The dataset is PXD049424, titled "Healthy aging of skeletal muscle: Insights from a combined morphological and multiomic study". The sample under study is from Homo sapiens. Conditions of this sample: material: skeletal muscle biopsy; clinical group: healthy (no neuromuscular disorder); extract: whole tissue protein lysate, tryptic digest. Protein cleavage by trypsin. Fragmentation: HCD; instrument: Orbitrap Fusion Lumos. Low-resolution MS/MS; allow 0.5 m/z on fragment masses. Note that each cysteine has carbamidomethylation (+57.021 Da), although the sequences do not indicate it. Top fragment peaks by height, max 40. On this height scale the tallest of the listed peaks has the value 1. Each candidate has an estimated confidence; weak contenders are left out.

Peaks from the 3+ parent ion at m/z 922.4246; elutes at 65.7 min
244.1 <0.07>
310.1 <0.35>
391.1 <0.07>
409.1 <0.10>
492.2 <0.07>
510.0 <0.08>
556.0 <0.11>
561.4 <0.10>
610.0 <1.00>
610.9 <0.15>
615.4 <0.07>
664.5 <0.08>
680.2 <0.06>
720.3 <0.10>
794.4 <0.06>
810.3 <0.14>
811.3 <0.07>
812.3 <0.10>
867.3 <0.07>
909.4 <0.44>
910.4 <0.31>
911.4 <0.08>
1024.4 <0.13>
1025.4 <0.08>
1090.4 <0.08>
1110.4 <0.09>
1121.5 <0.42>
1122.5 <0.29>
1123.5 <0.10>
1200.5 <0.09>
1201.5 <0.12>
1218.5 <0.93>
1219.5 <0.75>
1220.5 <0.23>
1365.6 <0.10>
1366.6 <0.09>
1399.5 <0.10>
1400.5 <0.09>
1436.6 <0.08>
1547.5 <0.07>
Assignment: FSKEEVDQ(deam)M(ox)FAAFPPDVTGNLDYK, low; alternatively FSKEEVDQM(ox)FAAFPPDVTGNLDYK picked at isotope +1, very low
Measured neutral mass: 2764.252 Da
Explained peaks, assuming the first:
  310.1 y2
  810.3 y7
  909.4 y8
  1024.4 y9
  1121.5 y10
  561.4 y10^2
  1218.5 y11
  610.0 y11^2
  1365.6 y12
  1436.6 y13
  492.2 b4
  720.3 b6
  556.0 b9^2
  1547.5 b13
  1200.5 y11-H2O
  1201.5 y11-NH3
  409.1 b7-H2O^2
  811.3 y7 M+1
  910.4 y8 M+1
  1025.4 y9 M+1
  1122.5 y10 M+1
  1219.5 y11 M+1
  1366.6 y12 M+1